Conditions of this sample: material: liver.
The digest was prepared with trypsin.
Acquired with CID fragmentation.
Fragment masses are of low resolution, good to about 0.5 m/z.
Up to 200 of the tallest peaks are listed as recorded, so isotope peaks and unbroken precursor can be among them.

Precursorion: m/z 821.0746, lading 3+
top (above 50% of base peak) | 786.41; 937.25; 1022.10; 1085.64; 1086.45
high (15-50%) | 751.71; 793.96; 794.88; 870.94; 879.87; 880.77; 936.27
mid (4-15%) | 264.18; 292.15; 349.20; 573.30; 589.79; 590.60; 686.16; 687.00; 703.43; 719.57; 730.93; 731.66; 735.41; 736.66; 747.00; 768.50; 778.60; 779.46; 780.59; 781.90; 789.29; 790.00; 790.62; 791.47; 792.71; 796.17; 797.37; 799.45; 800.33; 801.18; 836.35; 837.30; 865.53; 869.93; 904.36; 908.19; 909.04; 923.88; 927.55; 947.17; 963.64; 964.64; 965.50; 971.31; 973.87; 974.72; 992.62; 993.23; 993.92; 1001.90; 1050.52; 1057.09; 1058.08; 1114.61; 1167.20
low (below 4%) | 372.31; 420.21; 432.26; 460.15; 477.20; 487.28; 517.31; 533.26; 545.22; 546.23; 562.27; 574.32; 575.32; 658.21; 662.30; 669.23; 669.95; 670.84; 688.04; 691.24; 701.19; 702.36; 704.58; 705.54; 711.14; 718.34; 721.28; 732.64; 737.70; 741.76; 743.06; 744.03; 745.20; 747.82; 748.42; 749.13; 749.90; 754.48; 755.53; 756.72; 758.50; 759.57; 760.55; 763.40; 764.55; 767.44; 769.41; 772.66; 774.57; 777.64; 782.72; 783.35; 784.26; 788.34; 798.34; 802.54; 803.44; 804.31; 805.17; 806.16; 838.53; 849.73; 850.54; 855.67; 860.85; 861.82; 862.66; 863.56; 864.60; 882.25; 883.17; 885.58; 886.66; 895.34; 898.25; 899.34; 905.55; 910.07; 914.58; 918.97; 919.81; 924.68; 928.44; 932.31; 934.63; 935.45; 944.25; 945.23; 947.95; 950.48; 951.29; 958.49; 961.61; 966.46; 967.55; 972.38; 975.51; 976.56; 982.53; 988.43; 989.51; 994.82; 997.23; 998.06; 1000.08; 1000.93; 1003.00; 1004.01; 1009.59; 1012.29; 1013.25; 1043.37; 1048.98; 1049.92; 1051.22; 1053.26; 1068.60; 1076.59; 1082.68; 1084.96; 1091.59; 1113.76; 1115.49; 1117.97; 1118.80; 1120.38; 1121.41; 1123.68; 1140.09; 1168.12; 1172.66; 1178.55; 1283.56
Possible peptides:
1) (cam)-AYGAGLLSSFGELQYC(cam)LSDKPK (confidence 80%)
Identified fragments: y20++ at 1085.64, y15++ at 879.87, y15-H2O++ at 870.94, y19++ at 1057.09, y14++ at 836.35, y17++ at 993.23, a2+ at 264.18, b3+ at 349.20, b2+ at 292.15, b7+ at 703.43, b4+ at 420.21, b5+ at 477.20, b7+ 13C at 704.58, y3+ at 372.31